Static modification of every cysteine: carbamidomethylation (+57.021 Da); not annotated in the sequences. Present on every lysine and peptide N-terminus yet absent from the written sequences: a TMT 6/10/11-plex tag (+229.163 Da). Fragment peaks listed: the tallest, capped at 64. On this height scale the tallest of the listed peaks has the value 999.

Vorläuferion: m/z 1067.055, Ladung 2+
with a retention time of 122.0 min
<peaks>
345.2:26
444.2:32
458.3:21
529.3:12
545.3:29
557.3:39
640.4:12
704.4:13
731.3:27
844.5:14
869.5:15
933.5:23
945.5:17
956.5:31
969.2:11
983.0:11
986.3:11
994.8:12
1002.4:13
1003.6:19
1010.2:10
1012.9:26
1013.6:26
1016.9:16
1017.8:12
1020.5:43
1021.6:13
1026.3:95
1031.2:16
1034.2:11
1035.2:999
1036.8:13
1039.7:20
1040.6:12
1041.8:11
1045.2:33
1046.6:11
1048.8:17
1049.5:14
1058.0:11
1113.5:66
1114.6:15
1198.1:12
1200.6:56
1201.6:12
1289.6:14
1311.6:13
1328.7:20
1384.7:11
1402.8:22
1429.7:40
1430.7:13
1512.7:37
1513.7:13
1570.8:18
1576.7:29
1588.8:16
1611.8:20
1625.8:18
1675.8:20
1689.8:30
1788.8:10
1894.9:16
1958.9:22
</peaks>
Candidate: DIVM[Oxidation]TQSPATLSVTPGDR
Estimated probability: 99%
Modifications: oxidation on M4
Calculated monoisotopic mass: 2132.0986 Da
Share of listed intensity explained: 25%
Bond coverage: 12 of 17
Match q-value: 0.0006
Neutral mass: 2132.095 Da
Residues the ladder does not order: P8-T10, S12-V13, P15-D17
Peak identities:
1113.5  y11
1200.6  y12
1020.5  b7
1429.7  y14
557.3  b3
444.2  y4
1689.8  b14
545.3  y5
1576.7  y15
731.3  y7
345.2  b1
933.5  b6
1958.9  b17
1402.8  b11
458.3  b2
1328.7  y13
1114.6  y11 iso1
1289.6  b10
1021.6  b7 iso1
1430.7  y14 iso1
1201.6  y12 iso1

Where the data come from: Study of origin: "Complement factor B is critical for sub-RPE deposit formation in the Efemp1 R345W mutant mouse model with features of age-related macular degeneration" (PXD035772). This one is from Mus musculus. The study tests whether alternative complement pathway factor B (Cfb) is needed for sub-RPE deposit formation in Efemp1 R345W knock-in mice, a model with features of age-related macular degeneration. Eye proteomes from aged mice of different genotypes were compared by TMT11 multiplexed quantitative proteomics. All runs are fractions of one pooled labelled sample. Proteins were digested with trypsin. The instrument was Orbitrap Fusion Lumos, and the fragmentation method was CID. Low-resolution MS/MS; allow 0.5 m/z on fragment masses.